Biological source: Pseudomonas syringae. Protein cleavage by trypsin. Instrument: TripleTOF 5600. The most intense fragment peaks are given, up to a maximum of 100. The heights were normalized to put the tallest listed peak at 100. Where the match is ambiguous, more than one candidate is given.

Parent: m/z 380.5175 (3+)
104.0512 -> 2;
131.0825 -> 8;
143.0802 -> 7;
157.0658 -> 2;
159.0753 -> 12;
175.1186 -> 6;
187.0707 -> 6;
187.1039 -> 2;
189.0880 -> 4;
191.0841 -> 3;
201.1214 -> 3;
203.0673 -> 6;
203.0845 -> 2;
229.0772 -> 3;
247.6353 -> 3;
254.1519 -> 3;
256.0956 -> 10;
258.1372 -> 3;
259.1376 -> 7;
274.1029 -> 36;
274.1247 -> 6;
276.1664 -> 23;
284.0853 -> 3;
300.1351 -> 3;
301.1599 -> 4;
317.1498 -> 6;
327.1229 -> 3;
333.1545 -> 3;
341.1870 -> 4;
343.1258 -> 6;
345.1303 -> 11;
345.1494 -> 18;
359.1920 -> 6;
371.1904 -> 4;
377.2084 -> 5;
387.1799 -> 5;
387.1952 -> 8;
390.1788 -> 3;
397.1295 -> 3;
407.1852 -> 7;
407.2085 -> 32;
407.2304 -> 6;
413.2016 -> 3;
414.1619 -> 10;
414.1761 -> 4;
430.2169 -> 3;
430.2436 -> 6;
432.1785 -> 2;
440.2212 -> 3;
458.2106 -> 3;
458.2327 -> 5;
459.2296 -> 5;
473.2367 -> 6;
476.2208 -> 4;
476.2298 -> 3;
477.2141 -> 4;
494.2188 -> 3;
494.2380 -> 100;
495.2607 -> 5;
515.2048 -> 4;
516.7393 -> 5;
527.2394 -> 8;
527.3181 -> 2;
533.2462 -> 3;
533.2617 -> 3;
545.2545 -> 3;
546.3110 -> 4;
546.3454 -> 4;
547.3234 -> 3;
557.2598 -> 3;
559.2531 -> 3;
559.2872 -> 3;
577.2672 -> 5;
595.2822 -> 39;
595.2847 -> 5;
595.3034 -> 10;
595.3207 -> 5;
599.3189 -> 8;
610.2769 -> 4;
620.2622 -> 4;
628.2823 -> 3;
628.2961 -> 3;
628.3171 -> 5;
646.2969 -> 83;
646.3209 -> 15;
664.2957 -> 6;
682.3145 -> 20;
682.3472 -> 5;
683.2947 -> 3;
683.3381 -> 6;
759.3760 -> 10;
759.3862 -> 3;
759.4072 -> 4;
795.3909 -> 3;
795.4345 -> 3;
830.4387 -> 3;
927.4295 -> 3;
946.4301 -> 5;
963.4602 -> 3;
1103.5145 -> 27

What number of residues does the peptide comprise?
Peptide length = 11 residues.

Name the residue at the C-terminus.
Arginine, i.e. R.

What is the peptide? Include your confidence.
ASDALSTSMTR [0.99]

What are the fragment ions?
104.0512: immonium M
131.0825: a2
159.0753: b2
175.1186: y1
187.0707: internal DA
189.0880: internal ST
201.1214: internal LS
203.0673: internal SD
256.0956: b3-H2O
259.1376: y2-NH3
274.1029: b3
276.1664: y2
333.1545: y6-NH3++
390.1788: y3-NH3
407.2085: y3
440.2212: b5-H2O
476.2298: y4-H2O
477.2141: y4-NH3
494.2380: y4
527.2394: b6-H2O
545.2545: b6
577.2672: y5-H2O
595.2847: y5
628.2961: b7-H2O
646.2969: b7
664.2957: y6-H2O
682.3145: y6
795.3909: y7
963.4602: y9-H2O